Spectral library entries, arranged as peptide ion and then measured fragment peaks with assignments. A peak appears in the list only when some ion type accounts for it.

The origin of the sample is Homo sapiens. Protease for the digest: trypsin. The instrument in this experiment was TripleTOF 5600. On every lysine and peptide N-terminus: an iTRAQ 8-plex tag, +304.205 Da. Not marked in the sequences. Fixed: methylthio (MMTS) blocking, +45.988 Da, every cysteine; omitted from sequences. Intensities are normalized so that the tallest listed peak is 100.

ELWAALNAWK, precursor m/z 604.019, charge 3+
159.092  60.7 (imm W)
258.125  16.6 (int. WA)
434.259  70.4 (b1)
451.313  100.0 (y1)
637.408  37.5 (y2)
708.435  16.6 (y3)
733.412  16.6 (b3)
804.448  27.6 (b4)
805.437  22.1 (y4-17)
875.506  33.1 (b5)
918.518  11.0 (y5-17)
1173.655  11.0 (b8)
Match confidence: 0.99

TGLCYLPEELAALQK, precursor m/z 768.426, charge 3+
136.077  27.9 (imm Y)
256.163  6.1 (int. LAA)
451.314  59.3 (y1)
463.277  8.5 (b2)
548.366  18.5 (a3)
562.351  40.0 (y2-17)
576.359  28.1 (b3)
579.376  17.2 (y2)
692.456  32.8 (y3)
725.355  47.6 (b4)
763.490  14.5 (y4)
834.528  8.5 (y5)
888.418  50.9 (b5)
1001.508  100.0 (b6)
Match confidence: 0.99

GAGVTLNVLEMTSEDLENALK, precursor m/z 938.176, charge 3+
342.199  17.6 (int. VLE)
362.230  34.0 (b1)
451.310  65.1 (y1)
490.293  23.5 (b3)
561.368  23.5 (a4)
564.405  77.1 (y2)
589.360  58.8 (b4)
635.442  35.3 (y3)
690.407  54.8 (b5)
803.490  41.5 (b6)
878.524  35.3 (y5)
917.536  100.0 (b7)
1106.621  12.1 (y7)
1129.677  29.4 (b9)
1235.676  11.8 (y8)
1258.715  17.6 (b10)
1372.723  9.0 (b11-17)
1472.828  5.9 (b12-18)
Match confidence: 0.99